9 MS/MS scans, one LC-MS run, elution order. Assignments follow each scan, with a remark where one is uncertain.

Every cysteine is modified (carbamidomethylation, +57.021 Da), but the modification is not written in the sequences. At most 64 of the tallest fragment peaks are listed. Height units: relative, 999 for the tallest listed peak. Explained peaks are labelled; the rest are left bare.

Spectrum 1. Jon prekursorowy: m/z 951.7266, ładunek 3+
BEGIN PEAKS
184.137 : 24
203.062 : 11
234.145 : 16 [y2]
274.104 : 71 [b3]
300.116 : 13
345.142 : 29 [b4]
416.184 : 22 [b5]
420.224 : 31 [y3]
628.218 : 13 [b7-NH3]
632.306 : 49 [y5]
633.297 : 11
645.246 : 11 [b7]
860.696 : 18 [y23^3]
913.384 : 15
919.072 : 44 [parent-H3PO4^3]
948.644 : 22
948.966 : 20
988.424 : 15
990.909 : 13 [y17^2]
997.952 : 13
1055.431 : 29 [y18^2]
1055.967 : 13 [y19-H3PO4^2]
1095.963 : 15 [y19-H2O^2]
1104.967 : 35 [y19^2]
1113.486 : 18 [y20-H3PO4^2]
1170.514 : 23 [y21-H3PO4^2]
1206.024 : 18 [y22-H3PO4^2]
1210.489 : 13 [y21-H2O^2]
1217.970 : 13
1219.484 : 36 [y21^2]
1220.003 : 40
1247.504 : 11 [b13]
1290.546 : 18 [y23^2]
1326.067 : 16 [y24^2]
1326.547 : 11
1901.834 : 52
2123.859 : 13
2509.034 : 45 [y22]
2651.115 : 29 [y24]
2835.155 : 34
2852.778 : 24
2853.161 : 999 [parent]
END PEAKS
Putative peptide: SDAAANDVETSGEHNRPDTSS(ph)PDWSK
Estimated probability: 65%
Competing matches: SDAAANDVETSGEHNRPDTS(ph)SPDWSK, probability 15%; SDAAANDVETSGEHNRPDT(ph)SSPDWSK, probability 10%
Localization is not certain.

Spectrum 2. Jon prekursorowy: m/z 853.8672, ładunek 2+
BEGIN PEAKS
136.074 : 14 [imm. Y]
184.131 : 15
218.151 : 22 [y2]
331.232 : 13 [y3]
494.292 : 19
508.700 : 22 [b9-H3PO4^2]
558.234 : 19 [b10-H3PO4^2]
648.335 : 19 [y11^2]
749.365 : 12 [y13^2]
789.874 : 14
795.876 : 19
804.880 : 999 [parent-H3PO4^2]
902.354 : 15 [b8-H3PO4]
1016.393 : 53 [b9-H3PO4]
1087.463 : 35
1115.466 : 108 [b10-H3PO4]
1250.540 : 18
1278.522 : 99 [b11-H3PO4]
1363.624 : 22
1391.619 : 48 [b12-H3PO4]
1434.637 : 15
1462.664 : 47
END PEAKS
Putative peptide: (ac)-S(ph)SDSSREENVYLAK
Estimated probability: 95%

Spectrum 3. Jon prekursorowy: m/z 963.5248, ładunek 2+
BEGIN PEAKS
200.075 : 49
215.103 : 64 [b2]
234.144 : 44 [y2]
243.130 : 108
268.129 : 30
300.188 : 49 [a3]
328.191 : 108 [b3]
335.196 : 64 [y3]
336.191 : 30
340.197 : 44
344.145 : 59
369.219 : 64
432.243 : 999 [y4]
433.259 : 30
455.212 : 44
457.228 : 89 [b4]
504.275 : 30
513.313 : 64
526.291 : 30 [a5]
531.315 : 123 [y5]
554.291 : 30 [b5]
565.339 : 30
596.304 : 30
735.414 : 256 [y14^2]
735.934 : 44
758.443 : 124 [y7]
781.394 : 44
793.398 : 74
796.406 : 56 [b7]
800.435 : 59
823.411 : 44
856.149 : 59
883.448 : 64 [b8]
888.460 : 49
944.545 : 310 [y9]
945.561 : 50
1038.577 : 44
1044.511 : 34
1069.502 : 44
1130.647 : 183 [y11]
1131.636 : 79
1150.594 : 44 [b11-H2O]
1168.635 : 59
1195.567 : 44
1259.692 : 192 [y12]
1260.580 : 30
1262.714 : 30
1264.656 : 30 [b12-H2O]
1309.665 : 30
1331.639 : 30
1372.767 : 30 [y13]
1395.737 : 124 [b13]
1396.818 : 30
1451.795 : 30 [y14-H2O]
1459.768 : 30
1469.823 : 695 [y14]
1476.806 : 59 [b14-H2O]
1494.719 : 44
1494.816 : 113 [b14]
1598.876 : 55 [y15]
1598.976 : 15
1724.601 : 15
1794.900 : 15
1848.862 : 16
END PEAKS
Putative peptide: DVIEPLESVSVNLVPTSK
Estimated probability: 99%

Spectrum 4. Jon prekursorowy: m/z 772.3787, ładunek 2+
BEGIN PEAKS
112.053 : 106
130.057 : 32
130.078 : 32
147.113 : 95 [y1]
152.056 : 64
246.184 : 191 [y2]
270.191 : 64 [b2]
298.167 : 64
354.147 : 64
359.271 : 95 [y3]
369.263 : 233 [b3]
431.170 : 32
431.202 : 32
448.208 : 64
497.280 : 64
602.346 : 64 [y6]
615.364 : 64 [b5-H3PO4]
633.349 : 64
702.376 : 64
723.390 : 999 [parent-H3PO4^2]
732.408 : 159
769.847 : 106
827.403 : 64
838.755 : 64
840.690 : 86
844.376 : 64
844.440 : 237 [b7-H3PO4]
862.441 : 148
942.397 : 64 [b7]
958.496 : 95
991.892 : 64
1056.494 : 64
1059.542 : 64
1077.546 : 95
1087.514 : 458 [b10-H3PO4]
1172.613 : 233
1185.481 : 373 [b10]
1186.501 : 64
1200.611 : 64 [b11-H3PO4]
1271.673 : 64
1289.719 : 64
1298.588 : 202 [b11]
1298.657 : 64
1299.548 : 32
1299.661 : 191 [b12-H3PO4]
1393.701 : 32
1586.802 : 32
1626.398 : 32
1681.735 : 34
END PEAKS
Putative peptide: RLVYT(ph)NDGGEIVK
Estimated probability: 99%

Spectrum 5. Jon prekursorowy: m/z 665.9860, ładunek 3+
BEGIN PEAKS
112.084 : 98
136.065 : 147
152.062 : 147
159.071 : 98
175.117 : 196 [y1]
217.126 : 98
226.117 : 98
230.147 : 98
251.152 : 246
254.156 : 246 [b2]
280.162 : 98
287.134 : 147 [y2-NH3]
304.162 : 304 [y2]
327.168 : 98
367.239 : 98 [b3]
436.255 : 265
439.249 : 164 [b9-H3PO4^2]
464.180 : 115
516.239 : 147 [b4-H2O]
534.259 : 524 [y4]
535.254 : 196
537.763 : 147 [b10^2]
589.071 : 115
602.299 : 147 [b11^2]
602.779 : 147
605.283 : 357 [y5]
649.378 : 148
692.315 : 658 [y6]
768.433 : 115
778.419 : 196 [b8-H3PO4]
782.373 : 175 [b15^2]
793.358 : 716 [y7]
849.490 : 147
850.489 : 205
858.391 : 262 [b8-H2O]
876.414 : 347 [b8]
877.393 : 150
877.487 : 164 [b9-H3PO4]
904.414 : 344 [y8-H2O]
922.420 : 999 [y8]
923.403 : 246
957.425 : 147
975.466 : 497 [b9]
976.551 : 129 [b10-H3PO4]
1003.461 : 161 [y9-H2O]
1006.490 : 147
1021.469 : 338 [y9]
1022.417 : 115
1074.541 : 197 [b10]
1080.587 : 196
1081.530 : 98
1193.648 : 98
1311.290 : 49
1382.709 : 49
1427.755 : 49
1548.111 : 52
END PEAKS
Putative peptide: RPLS(ph)PSSAVVETSATEER
Estimated probability: 75%
Competing matches: RPLSPS(ph)SAVVETSATEER, probability 15%; RPLSPSS(ph)AVVETSATEER, probability 10%
Localization is not certain.

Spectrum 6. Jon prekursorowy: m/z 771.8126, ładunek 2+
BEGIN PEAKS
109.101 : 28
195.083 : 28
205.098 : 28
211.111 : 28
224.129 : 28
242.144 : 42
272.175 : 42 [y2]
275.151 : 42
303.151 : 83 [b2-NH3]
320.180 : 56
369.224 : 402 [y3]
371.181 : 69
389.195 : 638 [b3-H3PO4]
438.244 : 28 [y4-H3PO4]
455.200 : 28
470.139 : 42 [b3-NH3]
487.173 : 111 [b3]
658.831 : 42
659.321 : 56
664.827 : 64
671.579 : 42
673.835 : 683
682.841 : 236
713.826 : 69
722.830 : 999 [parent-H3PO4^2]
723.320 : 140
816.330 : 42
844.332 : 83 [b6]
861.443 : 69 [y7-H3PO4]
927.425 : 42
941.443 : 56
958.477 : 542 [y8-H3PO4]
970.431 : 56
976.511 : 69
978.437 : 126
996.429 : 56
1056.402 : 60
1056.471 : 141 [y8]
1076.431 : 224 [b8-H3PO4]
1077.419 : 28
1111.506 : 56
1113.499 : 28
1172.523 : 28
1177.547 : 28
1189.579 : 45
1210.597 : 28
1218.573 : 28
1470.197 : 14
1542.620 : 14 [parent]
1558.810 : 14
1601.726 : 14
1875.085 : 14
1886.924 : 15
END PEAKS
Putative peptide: RYS(ph)PPYYS(ph)PPR
Estimated probability: 98%

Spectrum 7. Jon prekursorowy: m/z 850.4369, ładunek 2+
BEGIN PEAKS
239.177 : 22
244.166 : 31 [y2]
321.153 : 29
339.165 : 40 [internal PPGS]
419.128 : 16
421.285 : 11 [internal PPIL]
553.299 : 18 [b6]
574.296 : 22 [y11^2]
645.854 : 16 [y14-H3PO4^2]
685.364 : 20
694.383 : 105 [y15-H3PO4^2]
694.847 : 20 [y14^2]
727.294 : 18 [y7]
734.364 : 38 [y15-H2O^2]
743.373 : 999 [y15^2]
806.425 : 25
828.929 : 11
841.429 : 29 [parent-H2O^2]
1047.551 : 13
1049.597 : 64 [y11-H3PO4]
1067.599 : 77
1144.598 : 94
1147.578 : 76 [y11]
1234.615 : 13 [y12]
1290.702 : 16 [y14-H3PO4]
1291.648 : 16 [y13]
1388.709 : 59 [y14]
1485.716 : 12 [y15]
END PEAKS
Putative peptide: LTPPGSPPILSASGT(ph)PK
Estimated probability: 40%
Competing matches: LTPPGSPPILS(ph)ASGTPK, probability 25%; LTPPGSPPILSAS(ph)GTPK, probability 25%
Localization is not certain.

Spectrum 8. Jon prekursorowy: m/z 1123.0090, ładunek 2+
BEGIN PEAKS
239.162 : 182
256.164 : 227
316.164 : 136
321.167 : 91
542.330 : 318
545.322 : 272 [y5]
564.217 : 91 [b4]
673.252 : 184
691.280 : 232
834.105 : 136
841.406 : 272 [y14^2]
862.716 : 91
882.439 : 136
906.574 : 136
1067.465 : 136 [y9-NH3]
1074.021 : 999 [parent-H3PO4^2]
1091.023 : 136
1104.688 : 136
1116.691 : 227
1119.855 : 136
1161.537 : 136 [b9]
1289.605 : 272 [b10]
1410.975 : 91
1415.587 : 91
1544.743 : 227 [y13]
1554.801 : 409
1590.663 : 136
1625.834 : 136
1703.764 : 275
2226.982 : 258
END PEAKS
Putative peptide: FDWDHPLHLQPM(ox)S(ph)PTTVK
Estimated probability: 85%

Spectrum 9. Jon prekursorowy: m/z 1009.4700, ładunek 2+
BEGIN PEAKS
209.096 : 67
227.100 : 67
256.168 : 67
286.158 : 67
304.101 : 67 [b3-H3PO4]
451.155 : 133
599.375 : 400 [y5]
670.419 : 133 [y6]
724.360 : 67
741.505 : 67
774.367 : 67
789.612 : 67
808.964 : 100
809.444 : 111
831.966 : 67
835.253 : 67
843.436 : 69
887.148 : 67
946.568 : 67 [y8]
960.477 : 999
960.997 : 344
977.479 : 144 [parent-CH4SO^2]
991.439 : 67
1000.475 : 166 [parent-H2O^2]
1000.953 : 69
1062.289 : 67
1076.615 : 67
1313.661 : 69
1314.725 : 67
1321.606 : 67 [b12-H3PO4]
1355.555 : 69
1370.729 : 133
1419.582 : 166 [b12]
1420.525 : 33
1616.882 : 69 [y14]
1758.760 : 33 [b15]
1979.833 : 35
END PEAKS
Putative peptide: S(ph)M(ox)SFVGTHEYLAPEIIK
Estimated probability: 65%
Competing matches: SM(ox)S(ph)FVGTHEYLAPEIIK, probability 25%
Localization is not certain.

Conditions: Sample from Arabidopsis thaliana. Phosphopeptide-enriched protein digests from Arabidopsis plants analysed by LC-MS/MS on a TripleTOF 5600. Protease for the digest: trypsin. The mass spectrometer used for acquisition was TripleTOF 5600.